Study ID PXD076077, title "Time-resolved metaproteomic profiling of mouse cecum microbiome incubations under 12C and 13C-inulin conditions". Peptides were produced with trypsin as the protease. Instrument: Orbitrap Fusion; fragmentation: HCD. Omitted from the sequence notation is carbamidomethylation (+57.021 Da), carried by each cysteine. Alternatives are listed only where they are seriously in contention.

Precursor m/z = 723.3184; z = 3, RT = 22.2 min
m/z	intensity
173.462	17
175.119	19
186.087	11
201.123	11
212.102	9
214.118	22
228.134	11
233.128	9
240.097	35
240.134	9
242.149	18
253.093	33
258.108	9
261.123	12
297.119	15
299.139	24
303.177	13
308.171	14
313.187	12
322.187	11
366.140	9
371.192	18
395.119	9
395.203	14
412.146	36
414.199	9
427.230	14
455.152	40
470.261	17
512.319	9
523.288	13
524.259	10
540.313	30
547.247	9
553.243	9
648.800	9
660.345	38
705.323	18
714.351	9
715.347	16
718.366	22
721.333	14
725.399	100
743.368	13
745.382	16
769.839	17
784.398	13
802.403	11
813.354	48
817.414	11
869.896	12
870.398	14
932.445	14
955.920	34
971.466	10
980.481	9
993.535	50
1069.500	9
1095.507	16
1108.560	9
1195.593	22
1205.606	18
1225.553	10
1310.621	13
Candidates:
1. EQGDLSENAEYDAAKDEQR: 99%
Modified residues: none
Chemical formula: C87H134N26O39
Monoisotopic mass: 2166.9301 Da
Bonds covered: 11 of 18
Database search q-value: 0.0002
Observed mass: 2166.933 Da
Matched peaks:
y1: 175.119
b2-H2O: 240.097
b2: 258.108
b3-H2O: 297.119
y2: 303.177
b4-H2O: 412.146
QGDL internal: 414.199
y4: 547.247
y12++: 705.323
y13++: 769.839
y14++: 813.354
y7: 817.414
y15++: 869.896
y15++ iso1: 870.398
y8: 932.445
y17++: 955.920
y9: 1095.507